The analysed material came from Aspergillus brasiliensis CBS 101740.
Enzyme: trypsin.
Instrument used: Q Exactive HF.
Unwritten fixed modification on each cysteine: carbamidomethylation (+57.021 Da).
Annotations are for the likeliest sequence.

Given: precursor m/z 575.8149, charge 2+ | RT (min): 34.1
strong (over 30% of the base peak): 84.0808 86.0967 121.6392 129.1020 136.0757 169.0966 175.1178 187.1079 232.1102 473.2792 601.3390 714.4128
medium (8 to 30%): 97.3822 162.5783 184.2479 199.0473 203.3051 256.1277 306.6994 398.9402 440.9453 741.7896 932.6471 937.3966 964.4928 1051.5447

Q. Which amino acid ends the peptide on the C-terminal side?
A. Residue: arginine (R).

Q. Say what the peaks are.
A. y1+ = 175.1178 | y5+ = 473.2792 | y6+ = 601.3390 | y7+ = 714.4128 | y10+ = 1051.5447 | b2+ = 187.1079 | b2-H2O+ = 169.0966 | b3-H2O+ = 256.1277 | imm. L/I = 86.0967 | imm. Y = 136.0757

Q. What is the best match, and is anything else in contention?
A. VSSYLQGVAAR
ID confidence: very strong, 99%
Could also be: none found

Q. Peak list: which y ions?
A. y1, y5, y6, y7 and y10.